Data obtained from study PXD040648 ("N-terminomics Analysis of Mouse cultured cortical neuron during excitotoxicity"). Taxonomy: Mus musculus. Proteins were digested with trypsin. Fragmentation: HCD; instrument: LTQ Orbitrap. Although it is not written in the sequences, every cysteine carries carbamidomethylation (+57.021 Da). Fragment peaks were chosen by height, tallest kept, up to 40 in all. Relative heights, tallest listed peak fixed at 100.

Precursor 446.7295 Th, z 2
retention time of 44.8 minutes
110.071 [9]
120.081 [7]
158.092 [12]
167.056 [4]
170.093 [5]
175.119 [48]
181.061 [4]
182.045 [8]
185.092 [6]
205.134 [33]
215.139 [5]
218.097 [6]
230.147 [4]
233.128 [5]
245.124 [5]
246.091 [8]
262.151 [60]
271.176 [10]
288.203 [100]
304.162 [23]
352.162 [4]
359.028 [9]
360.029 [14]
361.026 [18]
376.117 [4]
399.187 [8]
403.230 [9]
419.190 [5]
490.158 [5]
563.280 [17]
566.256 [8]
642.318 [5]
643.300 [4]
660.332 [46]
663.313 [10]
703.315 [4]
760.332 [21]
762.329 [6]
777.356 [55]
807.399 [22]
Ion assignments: 175.119 (y1) | 262.151 (y2) | 563.280 (y5) | 660.332 (y6) | 807.399 (y7) | 233.128 (b2) | 158.092 (y1-17) | 245.124 (y2-17) | 642.318 (y6-18) | 643.300 (y6-17) | 205.134 (a2) | 185.092 (internal PS) | 399.187 (internal PSVD) | 120.081 (imm. F)
Shortlist:
1. (+28.03)-GFPSVDSR	90%
Modifications: dimethylation on the N-terminus | Molecular formula: C39H61N11O13 | Theoretical neutral mass: 891.4450 Da | Mass error: -0.7 ppm | Explained intensity: 44% | Protein: Heterogeneous nuclear ribonucleoprotein L (Hnrnpl, G5E924) | Residues: 311-318 | Neutral mass: 891.444 Da